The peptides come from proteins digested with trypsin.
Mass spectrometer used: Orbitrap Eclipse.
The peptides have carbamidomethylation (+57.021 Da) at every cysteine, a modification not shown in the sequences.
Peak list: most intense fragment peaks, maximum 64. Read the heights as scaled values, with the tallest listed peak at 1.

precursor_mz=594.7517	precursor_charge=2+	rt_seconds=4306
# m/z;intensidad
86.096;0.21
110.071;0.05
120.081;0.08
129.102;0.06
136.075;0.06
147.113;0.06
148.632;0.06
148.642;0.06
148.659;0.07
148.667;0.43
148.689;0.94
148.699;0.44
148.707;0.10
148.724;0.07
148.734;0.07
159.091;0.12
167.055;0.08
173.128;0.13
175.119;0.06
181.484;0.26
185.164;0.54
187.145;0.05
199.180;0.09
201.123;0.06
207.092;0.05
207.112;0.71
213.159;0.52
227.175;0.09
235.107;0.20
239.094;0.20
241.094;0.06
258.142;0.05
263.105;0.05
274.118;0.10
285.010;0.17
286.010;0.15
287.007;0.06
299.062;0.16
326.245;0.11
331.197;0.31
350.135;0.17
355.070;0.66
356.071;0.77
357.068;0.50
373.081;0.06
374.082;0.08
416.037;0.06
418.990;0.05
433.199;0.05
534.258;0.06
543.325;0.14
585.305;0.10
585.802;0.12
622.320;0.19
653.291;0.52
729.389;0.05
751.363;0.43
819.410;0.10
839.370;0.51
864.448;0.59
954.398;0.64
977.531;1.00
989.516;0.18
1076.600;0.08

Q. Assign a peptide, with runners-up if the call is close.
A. SFDWGYEER (confidence 0.99)

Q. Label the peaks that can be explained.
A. 120.08: immonium F, 136.08: immonium Y, 159.09: immonium W, 175.12: y1, 207.11: a2, 235.11: b2, 350.14: b3, 433.20: y3, 653.29: y5, 839.37: y6, 954.40: y7
Apparently also in the isolation window: IVILEYQPSK [z=2] - 147.11: y1, 213.16: b2, 326.25: b3, 331.20: y3, 622.32: y5, 751.36: y6, 864.45: y7, 977.53: y8, 1076.60: y9